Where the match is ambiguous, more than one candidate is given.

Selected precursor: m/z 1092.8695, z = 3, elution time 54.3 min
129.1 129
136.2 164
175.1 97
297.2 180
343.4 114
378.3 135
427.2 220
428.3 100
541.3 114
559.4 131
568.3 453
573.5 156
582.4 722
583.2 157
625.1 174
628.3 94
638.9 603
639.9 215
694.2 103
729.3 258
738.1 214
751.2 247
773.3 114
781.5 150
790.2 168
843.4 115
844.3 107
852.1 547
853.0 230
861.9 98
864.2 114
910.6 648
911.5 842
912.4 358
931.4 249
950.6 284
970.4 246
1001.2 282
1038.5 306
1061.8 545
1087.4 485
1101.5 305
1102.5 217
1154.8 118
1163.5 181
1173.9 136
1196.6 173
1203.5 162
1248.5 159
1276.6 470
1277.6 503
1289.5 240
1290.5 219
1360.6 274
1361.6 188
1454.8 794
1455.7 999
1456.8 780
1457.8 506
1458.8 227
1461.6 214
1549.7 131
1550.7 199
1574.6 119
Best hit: EQIRQAQDGHLPTLDLTASTGISDTSYSGSK [99%]
Mods: none | Molecular formula: C137H222N40O53 | Calculated mass: 3275.5906 Da | Bond coverage: 17 of 30 | Stretches of unproven order: E1-D8, P12-T13, L14-D15, G21-I22, S28-K31
Peak annotations:
| m/z | ion |
|---|---|
| 378.3 | y4+ |
| 541.3 | y5+ |
| 628.3 | y6+ |
| 729.3 | y7+ |
| 844.3 | y8+ |
| 931.4 | y9+ |
| 1101.5 | y11+ |
| 1289.5 | y13+ |
| 1360.6 | y14+ |
| 1461.6 | y15+ |
| 1574.6 | y16+ |
| 1001.2 | y20++ |
| 751.2 | y22+++ |
| 1154.8 | y23++ |
| 1163.5 | b10+ |
| 582.4 | b10++ |
| 1276.6 | b11+ |
| 638.9 | b11++ |
| 738.1 | b13++ |
| 852.1 | b15++ |
| 568.3 | b15+++ |
| 1038.5 | b19++ |
| 1173.9 | b22++ |
| 129.1 | y1-H2O+ |
| 1203.5 | y24-NH3++ or y24-H2O++ |
| 1102.5 | y11+ 13C |
| 1290.5 | y13+ 13C |
| 1361.6 | y14+ 13C |

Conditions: Cleavage enzyme: trypsin. Mass spectrometer: Orbitrap Fusion. Fragmentation method: HCD. Fragments were measured at unit resolution, so match them within 0.5 m/z.